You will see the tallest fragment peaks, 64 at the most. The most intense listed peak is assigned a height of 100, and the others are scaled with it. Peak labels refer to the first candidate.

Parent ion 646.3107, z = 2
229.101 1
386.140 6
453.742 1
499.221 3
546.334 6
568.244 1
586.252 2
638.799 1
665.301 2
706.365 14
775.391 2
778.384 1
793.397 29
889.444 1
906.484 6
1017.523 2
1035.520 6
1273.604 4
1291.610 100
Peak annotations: 229.101 (a2), 386.140 (b3), 453.742 (y8++), 499.221 (b4), 546.334 (y5), 568.244 (b5-H2O), 586.252 (b5), 706.365 (y6), 775.391 (y7-H2O), 793.397 (y7), 906.484 (y8), 1035.520 (y9), 1291.610 (precursor)
Match: C[Pyro-carbamidomethyl]IELSC[Carbamidomethyl]GSVRK (medium, 75%)
Measured neutral mass: 1290.607 Da

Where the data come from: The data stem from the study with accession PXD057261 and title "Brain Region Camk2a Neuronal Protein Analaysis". Sample organism: Mus musculus. Camk2a+ excitatory neurons in mice were labelled in vivo with a cell-type-specific BONCAT tool (mutant PheRS expressed under Camk2a-Cre), brain regions were dissected, and labelled nascent proteins were enriched and analysed by LC-MS. These runs compare cortex from a BONCAT transgenic mouse with a wild-type background control to identify labelled neuronal proteins. Conditions of this sample: extract: BONCAT-labelled protein enrichment (DBCO beads). Digestion: trypsin. Mass spectrometer: timsTOF Pro.